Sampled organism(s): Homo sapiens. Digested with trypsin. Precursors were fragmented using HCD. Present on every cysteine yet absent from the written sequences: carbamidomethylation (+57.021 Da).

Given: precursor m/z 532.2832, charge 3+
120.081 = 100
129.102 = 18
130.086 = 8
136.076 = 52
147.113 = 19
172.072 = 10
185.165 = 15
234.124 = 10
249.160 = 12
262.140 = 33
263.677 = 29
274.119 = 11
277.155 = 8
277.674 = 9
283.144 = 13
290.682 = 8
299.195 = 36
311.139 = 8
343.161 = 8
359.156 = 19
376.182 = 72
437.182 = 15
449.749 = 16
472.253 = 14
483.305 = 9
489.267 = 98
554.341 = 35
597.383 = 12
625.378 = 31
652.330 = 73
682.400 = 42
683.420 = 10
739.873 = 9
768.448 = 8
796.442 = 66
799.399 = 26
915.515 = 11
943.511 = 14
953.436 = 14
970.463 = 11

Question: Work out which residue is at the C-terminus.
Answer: K (lysine).

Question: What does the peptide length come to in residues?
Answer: 14 amino acid residues.

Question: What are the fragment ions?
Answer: [(120.081, "immonium F"), (129.102, "y1-H2O"), (130.086, "y1-NH3"), (136.076, "immonium Y"), (147.113, "y1"), (172.072, "int GN"), (185.165, "a2"), (249.160, "int YI-CO"), (262.140, "y2"), (277.155, "int YI"), (277.674, "b5(2+)"), (283.144, "int FY-CO"), (311.139, "int FY"), (343.161, "int IND"), (359.156, "y3-NH3"), (376.182, "y3"), (483.305, "b4"), (489.267, "y4"), (554.341, "b5"), (597.383, "a6"), (625.378, "b6"), (652.330, "y5"), (682.400, "b7"), (739.873, "y13-NH3(2+)"), (768.448, "a8"), (796.442, "b8"), (799.399, "y6"), (915.515, "a9"), (943.511, "b9"), (953.436, "y8-NH3"), (970.463, "y8")]

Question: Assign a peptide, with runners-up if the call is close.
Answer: VLRNAAGNFYINDK - secure

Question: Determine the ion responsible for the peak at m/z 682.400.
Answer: m/z 682.400 is identified as b7, representing the first 7 residues (VLRNAAG), charge 1+.

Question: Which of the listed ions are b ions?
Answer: b4, b5, b6, b7, b8 and b9.

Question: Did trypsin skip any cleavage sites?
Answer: The enzyme failed to cut after R3, giving a count of 1.

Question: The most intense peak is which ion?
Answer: That peak, m/z 120.081, is immonium F: the immonium ion of phenylalanine.